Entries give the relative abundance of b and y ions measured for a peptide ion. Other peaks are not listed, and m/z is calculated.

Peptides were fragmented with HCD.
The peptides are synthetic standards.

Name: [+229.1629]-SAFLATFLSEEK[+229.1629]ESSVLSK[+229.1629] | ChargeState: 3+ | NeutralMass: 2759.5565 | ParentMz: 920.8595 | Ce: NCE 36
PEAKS
- 317.202 (480) <b1>
- 376.276 (789) <y1>
- 388.239 (569) <b2>
- 463.308 (689) <y2>
- 535.308 (999) <b3>
- 576.392 (549) <y3>
- 648.392 (929) <b4>
- 668.416 (609) <y8²⁺>
- 719.429 (769) <b5>
- 732.937 (410) <y9²⁺>
- 762.492 (290) <y5>
- 797.459 (170) <y10²⁺>
- 820.477 (549) <b6>
- 840.975 (470) <y11²⁺>
- 849.524 (619) <y6>
- 892.006 (310) <b12²⁺>
- 897.517 (320) <y12²⁺>
- 956.527 (460) <b13²⁺>
- 967.545 (270) <b7>
- 971.051 (400) <y13²⁺>
- 978.567 (440) <y7>
- 1000.043 (240) <b14²⁺>
- 1021.575 (629) <y14²⁺>
- 1043.559 (320) <b15²⁺>
- 1057.093 (759) <y15²⁺>
- 1080.629 (360) <b8>
- 1093.093 (310) <b16²⁺>
- 1113.635 (460) <y16²⁺>
- 1149.635 (270) <b17²⁺>
- 1167.661 (140) <b9>
- 1187.170 (320) <y17²⁺>
- 1193.151 (170) <b18²⁺>
- 1222.688 (370) <y18²⁺>
- 1296.704 (120) <b10>
- 1335.825 (170) <y8>
- 1425.746 (140) <b11>
- 1464.867 (80) <y9>
- 1680.942 (130) <y11>
END

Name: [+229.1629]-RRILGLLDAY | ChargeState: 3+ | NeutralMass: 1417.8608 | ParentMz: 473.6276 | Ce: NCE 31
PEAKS
- 182.081 (190) <y1>
- 253.118 (30) <y2>
- 413.285 (30) <b5²⁺>
- 469.827 (70) <b6²⁺>
- 526.369 (60) <b7²⁺>
- 583.882 (999) <b8²⁺>
- 619.401 (160) <b9²⁺>
END

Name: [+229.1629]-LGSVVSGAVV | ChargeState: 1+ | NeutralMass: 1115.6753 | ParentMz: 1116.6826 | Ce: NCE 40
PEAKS
- 217.155 (10) <y2>
- 343.254 (250) <b1>
- 400.276 (300) <b2>
- 487.308 (999) <b3>
- 586.376 (460) <b4>
- 685.445 (180) <b5>
- 772.477 (110) <b6>
- 829.498 (130) <b7>
- 900.535 (50) <b8>
END

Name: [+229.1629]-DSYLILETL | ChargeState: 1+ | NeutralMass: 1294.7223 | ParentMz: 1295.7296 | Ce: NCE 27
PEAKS
- 345.197 (90) <b1>
- 432.229 (60) <b2>
- 595.292 (210) <b3>
- 708.377 (589) <b4>
- 821.461 (999) <b5>
- 934.545 (669) <b6>
- 1063.587 (739) <b7>
- 1164.635 (340) <b8>
END

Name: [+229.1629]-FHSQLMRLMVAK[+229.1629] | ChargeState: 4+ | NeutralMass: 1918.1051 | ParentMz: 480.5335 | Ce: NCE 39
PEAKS
- 224.160 (20) <y2²⁺>
- 257.652 (450) <b2²⁺>
- 301.168 (180) <b3²⁺>
- 365.198 (200) <b4²⁺>
- 376.276 (519) <y1>
- 377.239 (789) <b1>
- 414.904 (70) <b8³⁺>
- 421.740 (120) <b5²⁺>
- 447.313 (999) <y2>
- 458.584 (30) <b9³⁺>
- 473.807 (70) <y6²⁺>
- 514.298 (430) <b2>
- 514.965 (20) <y11³⁺>
- 539.327 (440) <y7²⁺>
- 546.381 (330) <y3>
- 565.311 (230) <b7²⁺>
- 595.869 (779) <y8²⁺>
- 601.330 (110) <b3>
- 621.853 (160) <b8²⁺>
- 659.899 (370) <y9²⁺>
- 677.422 (140) <y4>
- 687.373 (210) <b9²⁺>
- 703.415 (390) <y10²⁺>
- 729.388 (70) <b4>
- 736.907 (50) <b10²⁺>
- 771.944 (20) <y11²⁺>
- 772.426 (30) <b11²⁺>
- 790.506 (90) <y5>
- 973.513 (10) <b6>
END